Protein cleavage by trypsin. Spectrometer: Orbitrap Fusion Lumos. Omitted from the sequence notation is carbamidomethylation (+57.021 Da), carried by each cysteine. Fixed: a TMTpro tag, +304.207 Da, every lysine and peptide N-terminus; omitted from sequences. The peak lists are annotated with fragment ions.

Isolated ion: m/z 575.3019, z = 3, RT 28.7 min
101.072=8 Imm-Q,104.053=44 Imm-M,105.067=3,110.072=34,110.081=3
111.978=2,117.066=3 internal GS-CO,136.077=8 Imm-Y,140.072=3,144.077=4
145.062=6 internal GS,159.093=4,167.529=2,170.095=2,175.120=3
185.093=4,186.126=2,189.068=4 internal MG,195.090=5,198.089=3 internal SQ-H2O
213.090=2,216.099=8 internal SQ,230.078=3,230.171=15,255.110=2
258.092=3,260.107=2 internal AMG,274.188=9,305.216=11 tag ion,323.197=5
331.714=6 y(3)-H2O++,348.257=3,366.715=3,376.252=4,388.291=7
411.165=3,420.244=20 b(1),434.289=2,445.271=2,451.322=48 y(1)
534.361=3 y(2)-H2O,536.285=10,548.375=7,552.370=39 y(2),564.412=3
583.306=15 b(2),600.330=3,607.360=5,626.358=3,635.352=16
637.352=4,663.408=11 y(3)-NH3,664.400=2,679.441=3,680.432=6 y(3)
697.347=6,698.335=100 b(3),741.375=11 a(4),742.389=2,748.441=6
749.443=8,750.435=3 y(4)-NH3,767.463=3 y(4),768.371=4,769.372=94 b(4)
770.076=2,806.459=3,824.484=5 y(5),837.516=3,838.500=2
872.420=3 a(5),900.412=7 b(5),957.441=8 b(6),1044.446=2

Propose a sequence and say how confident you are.
DYDAMGSQTK
Probability: 0.99
Next best: none found

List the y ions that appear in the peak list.
y1, y2, y3, y4 and y5.

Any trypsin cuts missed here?
Zero missed sites.